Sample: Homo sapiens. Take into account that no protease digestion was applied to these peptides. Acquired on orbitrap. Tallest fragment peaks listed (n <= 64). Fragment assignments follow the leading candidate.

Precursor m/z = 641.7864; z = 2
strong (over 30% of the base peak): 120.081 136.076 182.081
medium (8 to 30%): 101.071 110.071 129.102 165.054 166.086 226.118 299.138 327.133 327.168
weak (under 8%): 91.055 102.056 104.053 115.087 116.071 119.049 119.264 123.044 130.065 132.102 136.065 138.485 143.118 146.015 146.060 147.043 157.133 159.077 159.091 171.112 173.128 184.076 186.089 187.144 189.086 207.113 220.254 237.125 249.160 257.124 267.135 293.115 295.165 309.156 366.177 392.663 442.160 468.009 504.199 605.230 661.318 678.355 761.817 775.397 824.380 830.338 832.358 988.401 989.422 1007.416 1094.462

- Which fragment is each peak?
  [(136.076, "immonium Y"), (182.081, "y1"), (299.138, "a2"), (226.118, "int. PQ"), (327.133, "b2"), (327.168, "int. PQT"), (101.071, "immonium Q"), (988.401, "b8"), (143.118, "int. GL-CO"), (309.156, "int. PQT-H2O"), (605.230, "b4"), (295.165, "y2"), (442.160, "int. YYD"), (678.355, "y6"), (171.112, "int. GL"), (830.338, "b6"), (661.318, "y6-NH3"), (159.077, "int. TG")]

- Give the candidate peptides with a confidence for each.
  * YYYDPQTGLY (confident)

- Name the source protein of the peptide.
  RNA-binding protein 10 (RBM10, P98175), residues 580 to 589.

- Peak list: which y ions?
  y1, y2 and y6.

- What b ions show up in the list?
  b2, b4, b6 and b8.